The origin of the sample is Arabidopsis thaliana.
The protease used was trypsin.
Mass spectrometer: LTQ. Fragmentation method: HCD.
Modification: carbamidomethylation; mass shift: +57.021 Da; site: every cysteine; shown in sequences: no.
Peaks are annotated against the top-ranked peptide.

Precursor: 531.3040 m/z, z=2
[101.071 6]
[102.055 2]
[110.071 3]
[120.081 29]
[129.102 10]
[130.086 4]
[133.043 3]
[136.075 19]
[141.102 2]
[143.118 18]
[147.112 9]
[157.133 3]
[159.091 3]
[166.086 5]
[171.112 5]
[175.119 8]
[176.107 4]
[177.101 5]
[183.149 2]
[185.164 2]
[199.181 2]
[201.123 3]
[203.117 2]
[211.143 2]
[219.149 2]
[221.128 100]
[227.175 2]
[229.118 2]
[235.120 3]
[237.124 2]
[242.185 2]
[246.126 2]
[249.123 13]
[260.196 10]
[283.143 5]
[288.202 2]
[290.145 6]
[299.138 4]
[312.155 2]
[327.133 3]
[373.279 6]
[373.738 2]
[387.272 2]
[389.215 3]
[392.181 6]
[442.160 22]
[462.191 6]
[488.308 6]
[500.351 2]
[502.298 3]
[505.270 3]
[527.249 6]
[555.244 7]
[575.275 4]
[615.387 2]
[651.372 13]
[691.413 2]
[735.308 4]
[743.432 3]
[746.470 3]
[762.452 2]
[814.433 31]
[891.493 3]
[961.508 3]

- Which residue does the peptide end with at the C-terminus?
  That is lysine (K).

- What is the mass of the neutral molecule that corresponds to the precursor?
  (m/z − 1.00728) × 2 = 1060.593 Da.

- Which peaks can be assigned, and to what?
  147.112 y1 | 389.215 y4 | 502.298 y5 | 615.387 y6 | 762.452 y7 | 891.493 y8 | 171.112 b2 | 129.102 y1-H2O | 130.086 y1-NH3 | 143.118 a2 | 102.055 E immonium | 120.081 F immonium

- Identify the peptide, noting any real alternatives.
  GIEFLINAGK 0.99
Likely interfering peptide: TFYYDILK, charge 2, m/z 531.78; its peaks: 249.123 b2 | 260.196 y2 | 373.279 y3 | 488.308 y4 | 651.372 y5 | 814.433 y6 | 961.508 y7